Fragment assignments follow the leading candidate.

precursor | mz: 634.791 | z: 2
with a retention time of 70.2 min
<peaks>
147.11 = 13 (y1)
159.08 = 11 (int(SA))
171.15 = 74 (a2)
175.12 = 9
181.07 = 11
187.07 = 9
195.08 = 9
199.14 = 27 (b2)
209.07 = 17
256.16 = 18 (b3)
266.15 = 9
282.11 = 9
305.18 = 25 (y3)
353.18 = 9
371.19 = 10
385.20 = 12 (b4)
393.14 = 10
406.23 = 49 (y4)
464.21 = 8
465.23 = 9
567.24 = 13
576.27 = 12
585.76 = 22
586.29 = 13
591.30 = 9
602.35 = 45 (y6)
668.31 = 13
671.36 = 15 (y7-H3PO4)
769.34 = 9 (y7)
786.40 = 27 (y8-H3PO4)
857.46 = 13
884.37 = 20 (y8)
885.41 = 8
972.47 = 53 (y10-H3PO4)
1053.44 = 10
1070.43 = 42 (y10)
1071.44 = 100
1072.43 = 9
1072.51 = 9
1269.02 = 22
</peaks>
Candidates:
* VVGEDS[+79.9663]PVTSAK: 99%
Formula: C50H86N13O23P | Calculated mass: 1267.5697 Da | Intensity explained: 54% | Bond coverage: 8 of 11 | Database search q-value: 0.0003 | Measured neutral mass: 1267.567 Da | Residues whose order the peaks leave open: P7-V8, S10-A11

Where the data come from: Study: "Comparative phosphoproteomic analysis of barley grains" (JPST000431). Experimental condition: organism: Hordeum vulgare; material: seed embryo; extract: phosphopeptide enrichment (HAMMOC). Proteolytic enzyme: trypsin. Recorded on TripleTOF 5600.